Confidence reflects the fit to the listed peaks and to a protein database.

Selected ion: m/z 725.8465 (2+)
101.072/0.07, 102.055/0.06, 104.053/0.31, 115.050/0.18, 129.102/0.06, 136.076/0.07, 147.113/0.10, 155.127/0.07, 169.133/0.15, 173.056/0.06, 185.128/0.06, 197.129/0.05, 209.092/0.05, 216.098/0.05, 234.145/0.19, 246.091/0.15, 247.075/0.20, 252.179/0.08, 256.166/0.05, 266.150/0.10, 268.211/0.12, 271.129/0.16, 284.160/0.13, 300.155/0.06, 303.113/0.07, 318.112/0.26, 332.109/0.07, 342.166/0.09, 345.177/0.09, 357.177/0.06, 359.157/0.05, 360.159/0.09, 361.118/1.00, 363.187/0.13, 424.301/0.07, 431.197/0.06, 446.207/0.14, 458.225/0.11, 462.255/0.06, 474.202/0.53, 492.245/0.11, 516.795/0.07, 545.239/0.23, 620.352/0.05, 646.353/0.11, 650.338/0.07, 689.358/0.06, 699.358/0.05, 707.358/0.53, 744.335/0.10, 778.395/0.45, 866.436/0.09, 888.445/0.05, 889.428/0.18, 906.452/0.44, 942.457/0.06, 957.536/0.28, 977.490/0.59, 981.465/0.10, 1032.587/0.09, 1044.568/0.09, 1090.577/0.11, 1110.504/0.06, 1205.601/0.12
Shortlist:
1. [+43.0058]-AMDLAQAGSTVESK (prob. 99%)
Modifications: carbamylation on the N-terminus
Chemical formula: C58H99N17O24S
Precursor mass error: +1.0 ppm
Explained intensity: 68%
Bonds covered: 12 of 13
Source protein: RRP12-like protein (RRP12, Q5JTH9)
Location: 600-613
Taxon: Homo sapiens
Measured neutral mass: 1449.678 Da
Marked peaks:
101.072/0.07 [imm Q], 102.055/0.06 [imm E], 104.053/0.31 [imm M], 115.050/0.18 [b1], 129.102/0.06 [y1-H2O], 136.076/0.07 [?], 147.113/0.10 [y1], 155.127/0.07 [?], 169.133/0.15 [?], 173.056/0.06 [?], 185.128/0.06 [int. LA], 197.129/0.05 [?], 209.092/0.05 [?], 216.098/0.05 [int. AGS], 234.145/0.19 [y2], 246.091/0.15 [b2], 247.075/0.20 [int. MD], 252.179/0.08 [?], 256.166/0.05 [?], 266.150/0.10 [?], 268.211/0.12 [?], 271.129/0.16 [?], 284.160/0.13 [?], 300.155/0.06 [int. DLA], 303.113/0.07 [?], 318.112/0.26 [?], 332.109/0.07 [?], 342.166/0.09 [?], 345.177/0.09 [y3-H2O], 357.177/0.06 [?], 359.157/0.05 [?], 360.159/0.09 [int. MDL], 361.118/1.00 [b3], 363.187/0.13 [y3], 424.301/0.07 [?], 431.197/0.06 [int. MDLA], 446.207/0.14 [a4], 458.225/0.11 [?], 462.255/0.06 [y4], 474.202/0.53 [b4], 492.245/0.11 [?], 516.795/0.07 [?], 545.239/0.23 [b5], 620.352/0.05 [?], 646.353/0.11 [?], 650.338/0.07 [y6], 689.358/0.06 [?], 699.358/0.05 [?], 707.358/0.53 [y7], 744.335/0.10 [b7], 778.395/0.45 [y8], 866.436/0.09 [?], 888.445/0.05 [y9-H2O], 889.428/0.18 [y9-NH3], 906.452/0.44 [y9], 942.457/0.06 [?], 957.536/0.28 [?], 977.490/0.59 [y10], 981.465/0.10 [?], 1032.587/0.09 [?], 1044.568/0.09 [?], 1090.577/0.11 [y11], 1110.504/0.06 [?], 1205.601/0.12 [y12]

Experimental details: The sample derives from Homo sapiens. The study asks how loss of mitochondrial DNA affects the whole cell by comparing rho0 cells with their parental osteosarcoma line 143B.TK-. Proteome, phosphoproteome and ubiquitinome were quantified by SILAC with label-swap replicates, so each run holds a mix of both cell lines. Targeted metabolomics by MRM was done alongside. The sample: material: cells; strain: 143B.TK- and its rho0 derivative (mixed); method: SILAC labelling, Q Exactive; silac mix: rho0 cells versus parental 143B.TK- cells. Peptides were generated by digestion with trypsin. Note that fragmentation was by HCD.